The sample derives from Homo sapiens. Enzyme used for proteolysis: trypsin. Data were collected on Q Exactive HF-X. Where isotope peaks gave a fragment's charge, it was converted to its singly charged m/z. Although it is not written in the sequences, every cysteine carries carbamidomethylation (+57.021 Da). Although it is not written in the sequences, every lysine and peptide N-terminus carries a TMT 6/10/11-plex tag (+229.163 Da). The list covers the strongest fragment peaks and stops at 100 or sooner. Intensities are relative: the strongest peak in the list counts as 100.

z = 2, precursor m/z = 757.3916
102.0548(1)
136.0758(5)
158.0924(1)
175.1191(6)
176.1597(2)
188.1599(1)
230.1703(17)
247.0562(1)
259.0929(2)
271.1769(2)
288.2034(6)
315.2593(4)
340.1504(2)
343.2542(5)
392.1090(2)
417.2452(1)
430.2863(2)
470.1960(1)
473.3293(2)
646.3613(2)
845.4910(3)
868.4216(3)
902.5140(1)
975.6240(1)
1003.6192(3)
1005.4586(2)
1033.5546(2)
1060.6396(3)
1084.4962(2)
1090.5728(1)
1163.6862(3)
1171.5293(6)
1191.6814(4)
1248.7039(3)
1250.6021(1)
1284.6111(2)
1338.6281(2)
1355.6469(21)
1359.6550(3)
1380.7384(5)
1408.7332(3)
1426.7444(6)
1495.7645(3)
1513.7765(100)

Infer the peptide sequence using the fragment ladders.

Since the precursor at m/z 757.3916 has charge 2+, its neutral mass is 1512.769 Da.

y ions: C-terminus first, starting mass water plus a proton (19.018):
y 868.4216: +849.4038 = an unassigned stretch
y 1084.4962: +216.0746 = maybe D + T, or E + S; order not shown
y 1171.5293: +87.0331 = S
Going from the last y ion to the whole peptide (MH+): 342.25 = L/I with the terminal +229.16

With a proton (1.007) as the starting point, the b ladder from the N-terminus reads:
b1 343.2542: +342.2469 = L/I with the terminal +229.16
b2 430.2863: +87.0321 = S
b4 646.3613: +216.0750 = maybe D + T, or E + S; order not shown
b5 1003.6192: +357.2579 = K(+229.16)
b6 1060.6396: +57.0204 = G
b7 1191.6814: +131.0418 = M
b8 1248.7039: +57.0225 = G
b9 1408.7332: +160.0293 = C(+57.02)
Subtracting water and the last b ion from MH+: 87.03 = S

From these steps alone: LS<gap 216.0750>KGMGCS. Each L may be isoleucine.

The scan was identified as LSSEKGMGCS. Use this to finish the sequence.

216.0750 Da is SE, whose residues add up to 216.075.
Its calculated mass is 1512.768 Da, and the precursor gives 1512.769.

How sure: 99%
Peaks accounted for: 102.0548 immonium E, 230.1703 tag ion, 315.2593 a1, 343.2542 b1, 430.2863 b2, 646.3613 b4, 868.4216 y6, 975.6240 a5, 1003.6192 b5, 1060.6396 b6, 1084.4962 y8, 1163.6862 a7, 1171.5293 y9, 1191.6814 b7, 1248.7039 b8, 1380.7384 a9, 1408.7332 b9, 1513.7765 p